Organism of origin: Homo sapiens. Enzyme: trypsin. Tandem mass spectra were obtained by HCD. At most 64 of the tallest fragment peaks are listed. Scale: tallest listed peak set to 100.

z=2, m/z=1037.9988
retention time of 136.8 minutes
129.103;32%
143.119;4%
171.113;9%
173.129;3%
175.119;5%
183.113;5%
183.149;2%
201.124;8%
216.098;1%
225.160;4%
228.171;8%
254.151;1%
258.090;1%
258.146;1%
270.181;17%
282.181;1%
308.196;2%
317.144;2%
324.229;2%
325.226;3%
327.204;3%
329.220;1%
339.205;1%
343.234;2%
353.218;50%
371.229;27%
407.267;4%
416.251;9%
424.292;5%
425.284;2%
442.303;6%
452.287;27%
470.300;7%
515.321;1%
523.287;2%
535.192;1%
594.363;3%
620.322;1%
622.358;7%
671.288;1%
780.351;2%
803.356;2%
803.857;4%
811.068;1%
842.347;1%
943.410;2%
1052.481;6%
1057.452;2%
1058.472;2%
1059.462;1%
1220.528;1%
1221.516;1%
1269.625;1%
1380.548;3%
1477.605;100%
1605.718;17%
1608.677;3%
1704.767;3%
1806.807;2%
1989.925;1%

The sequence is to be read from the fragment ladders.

Precursor (2+) at m/z 1037.9988: neutral mass 2073.983 Da.

y ions in order from the C-terminus, measured from water plus a proton (19.018):
y1 175.119: +156.101 = R
y ion 620.322: +445.203 = a gap of unknown composition
y ion 780.351: +160.029 = C(+57.02)
y ion 943.410: +163.059 = Y
y ion 1057.452: +114.042 = N
y ion 1220.528: +163.076 = Y
y ion 1380.548: +160.020 = C(+57.02)
y ion 1477.605: +97.057 = P
y ion 1605.718: +128.113 = K
y ion 1704.767: +99.049 = V
Interval from the last y ion to the full peptide (MH+): 370.22 = a gap of unknown composition

b series, read from the N-terminus, starting from a proton (1.007):
b2 171.113: +170.106 = perhaps A + V, or G + L/I (order unknown)
b3 270.181: +99.068 = V
b4 371.229: +101.048 = T
b5 470.300: +99.071 = V

These singly charged ions give only part of the sequence: <170.106>VTVKPC(+57.02)YNYC(+57.02)<445.203>R.

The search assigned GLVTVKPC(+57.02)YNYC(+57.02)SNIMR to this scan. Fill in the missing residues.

GL weighs 170.106, for the gap of 170.106.
SNIM weighs 445.200, for the gap of 445.203.
Whole peptide: calculated 2073.980 Da, measured 2073.983.

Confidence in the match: confident, 99%
Marked peaks:
  143.119 a(2)
  171.113 b(2)
  173.129 VT-CO internal
  175.119 y(1)
  183.113 VT-H2O internal
  201.124 VT internal
  228.171 VK internal
  258.090 PC(+57.02) internal
  270.181 b(3)
  325.226 VKP internal
  329.220 TVK internal
  343.234 a(4)
  353.218 b(4)-H2O
  371.229 b(4)
  442.303 a(5)
  452.287 b(5)-H2O
  470.300 b(5)
  620.322 y(5)
  780.351 y(6)
  803.356 y(12)++
  943.410 y(7)
  1057.452 y(8)
  1220.528 y(9)
  1380.548 y(10)
  1477.605 y(11)
  1605.718 y(12)
  1704.767 y(13)